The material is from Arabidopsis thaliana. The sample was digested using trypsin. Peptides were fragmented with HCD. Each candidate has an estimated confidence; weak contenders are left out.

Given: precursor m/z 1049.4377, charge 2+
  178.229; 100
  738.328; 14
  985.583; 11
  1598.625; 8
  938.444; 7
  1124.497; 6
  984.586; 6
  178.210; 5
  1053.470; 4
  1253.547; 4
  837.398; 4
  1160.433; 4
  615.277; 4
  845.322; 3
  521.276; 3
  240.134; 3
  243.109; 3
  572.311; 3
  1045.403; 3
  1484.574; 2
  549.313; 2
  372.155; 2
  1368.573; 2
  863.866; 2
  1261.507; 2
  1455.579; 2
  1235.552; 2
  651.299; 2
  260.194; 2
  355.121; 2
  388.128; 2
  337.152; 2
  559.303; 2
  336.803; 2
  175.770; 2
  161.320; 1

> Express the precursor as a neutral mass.
Applying (m/z − 1.00728) × 2 yields 2096.861 Da.

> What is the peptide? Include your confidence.
AGNEKDDDEADTVGC[Carbamidomethyl]C[Carbamidomethyl]TLK, confident

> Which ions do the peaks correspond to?
260.194  y2+
521.276  y4+
738.328  y6+
837.398  y7+
938.444  y8+
1053.470  y9+
1124.497  y10+
1253.547  y11+
1368.573  y12+
1598.625  y14+
863.866  y15++
243.109  b3+
372.155  b4+
615.277  b6+
845.322  b8+
1045.403  b10+
1160.433  b11+
1235.552  y11-H2O+
355.121  b4-NH3+

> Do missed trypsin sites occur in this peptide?
1: after K5.